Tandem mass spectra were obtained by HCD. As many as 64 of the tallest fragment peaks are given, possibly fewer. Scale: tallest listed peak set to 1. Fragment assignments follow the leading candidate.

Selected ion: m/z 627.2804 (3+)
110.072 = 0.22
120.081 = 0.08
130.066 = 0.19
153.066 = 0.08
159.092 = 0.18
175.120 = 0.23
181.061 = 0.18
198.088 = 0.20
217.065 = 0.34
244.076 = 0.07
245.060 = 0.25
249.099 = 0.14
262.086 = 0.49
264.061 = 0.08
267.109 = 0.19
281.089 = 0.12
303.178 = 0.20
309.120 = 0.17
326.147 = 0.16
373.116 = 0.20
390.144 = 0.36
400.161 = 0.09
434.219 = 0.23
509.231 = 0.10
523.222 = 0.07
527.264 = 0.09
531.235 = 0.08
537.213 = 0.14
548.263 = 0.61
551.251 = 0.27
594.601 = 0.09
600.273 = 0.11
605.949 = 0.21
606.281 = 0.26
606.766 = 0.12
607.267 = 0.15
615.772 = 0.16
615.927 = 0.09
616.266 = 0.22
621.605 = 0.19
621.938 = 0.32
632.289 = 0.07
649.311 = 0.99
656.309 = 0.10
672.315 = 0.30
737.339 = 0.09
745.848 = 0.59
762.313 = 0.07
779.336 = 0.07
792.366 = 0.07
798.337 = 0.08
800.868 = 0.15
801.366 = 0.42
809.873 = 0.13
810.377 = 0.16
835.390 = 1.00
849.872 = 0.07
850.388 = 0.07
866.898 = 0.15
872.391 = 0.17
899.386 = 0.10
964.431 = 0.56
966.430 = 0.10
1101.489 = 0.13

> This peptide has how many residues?
The peptide has 14 residues.

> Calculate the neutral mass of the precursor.
Taking the proton mass 1.00728 off the m/z and then multiplying by 3 gives 1878.819 Da.

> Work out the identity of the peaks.
imm H 110.072
imm F 120.081
imm W 159.092
y_1 175.120
b_2-CH4SO 198.088
b_2-H2O 244.076
b_2-NH3 245.060
int. EH-H2O 249.099
b_2 262.086
int. EH 267.109
y_2 303.178
b_3-CH4SO 326.147
b_3-NH3 373.116
b_3 390.144
y_3 434.219
b_8²⁺ 523.222
int. FLEH 527.264
y_4-NH3 531.235
b_4 537.213
y_4 548.263
y_8²⁺ 551.251
p-CH4SO³⁺ 605.949
p-CH4SO³⁺ isotope 606.281
y_9-H2O²⁺ 606.766
y_9-H2O²⁺ isotope 607.267
y_9²⁺ 615.772
b_9²⁺ 616.266
p-NH3³⁺ 621.605
p-NH3³⁺ isotope 621.938
b_5-H2O 632.289
y_5 649.311
y_10²⁺ 672.315
y_11-NH3²⁺ 737.339
y_11²⁺ 745.848
b_6-NH3 762.313
b_6 779.336
y_12-H2O²⁺ 800.868
y_12-NH3²⁺ 801.366
y_12²⁺ 809.873
y_12²⁺ isotope 810.377
y_6 835.390
y_13²⁺ 866.898
y_7 964.431
y_8 1101.489

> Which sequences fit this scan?
M(ox)NQFLEHEWTNMQR
Match confidence: 0.99

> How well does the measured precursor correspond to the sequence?
The error is +2.8 ppm relative to the theoretical m/z of 627.2787.

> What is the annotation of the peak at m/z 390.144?
That peak, m/z 390.144, is b_3: the first 3 residues (MNQ), charge 1+.

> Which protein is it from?
Disabled homolog 2-interacting protein (DAB2IP, Q5VWQ8), residues 577 to 590.